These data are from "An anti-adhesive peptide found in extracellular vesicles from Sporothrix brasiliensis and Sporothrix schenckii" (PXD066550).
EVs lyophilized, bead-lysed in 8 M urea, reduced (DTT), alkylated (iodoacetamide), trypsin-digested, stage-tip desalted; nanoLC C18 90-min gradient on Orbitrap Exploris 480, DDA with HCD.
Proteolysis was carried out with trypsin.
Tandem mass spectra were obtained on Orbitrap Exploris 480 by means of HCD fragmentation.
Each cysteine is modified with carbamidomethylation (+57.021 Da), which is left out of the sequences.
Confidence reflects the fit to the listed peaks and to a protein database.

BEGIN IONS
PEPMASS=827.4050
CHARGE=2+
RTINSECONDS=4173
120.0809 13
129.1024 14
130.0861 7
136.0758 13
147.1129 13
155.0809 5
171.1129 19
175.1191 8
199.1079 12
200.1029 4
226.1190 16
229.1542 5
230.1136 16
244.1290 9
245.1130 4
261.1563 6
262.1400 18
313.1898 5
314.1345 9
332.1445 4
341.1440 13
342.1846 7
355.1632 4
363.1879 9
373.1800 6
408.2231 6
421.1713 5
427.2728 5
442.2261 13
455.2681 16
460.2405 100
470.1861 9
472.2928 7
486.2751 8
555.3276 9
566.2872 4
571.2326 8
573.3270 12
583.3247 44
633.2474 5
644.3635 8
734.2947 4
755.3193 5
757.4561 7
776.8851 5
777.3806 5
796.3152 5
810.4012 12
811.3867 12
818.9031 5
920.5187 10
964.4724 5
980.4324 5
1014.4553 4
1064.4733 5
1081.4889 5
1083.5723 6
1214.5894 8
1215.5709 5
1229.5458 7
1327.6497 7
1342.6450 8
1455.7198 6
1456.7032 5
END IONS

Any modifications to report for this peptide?
No reportable modification.

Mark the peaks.
y1	147.11
y2	262.14
y6	644.36
y7	757.46
y8	920.52
y9	1083.57
y11	1327.65
y12	1455.72
y13++	776.89
b2	199.11
b5	571.23
b6	734.29
y1-H2O	129.10
y1-NH3	130.09
y2-H2O	244.13
y2-NH3	245.11
a2	171.11
precursor-NH3++	818.90
internal PQD	341.14
internal PQDE	470.19
internal PQDEYY	796.32
imm(Y)	136.08
y13++ 13C	777.38

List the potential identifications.
TPQDEYYLTIPADK, probability 99%

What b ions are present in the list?
b2, b5 and b6.

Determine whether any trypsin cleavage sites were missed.
Missed sites: 0.

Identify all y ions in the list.
y1, y2, y6, y7, y8, y9, y11, y12 and y13.

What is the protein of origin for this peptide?
Dolichyl-diphosphooligosaccharide--protein glycosyltransferase subunit 1 (OST1, A0ABP0BGZ3, Sporothrix eucalyptigena), residues 62 to 75.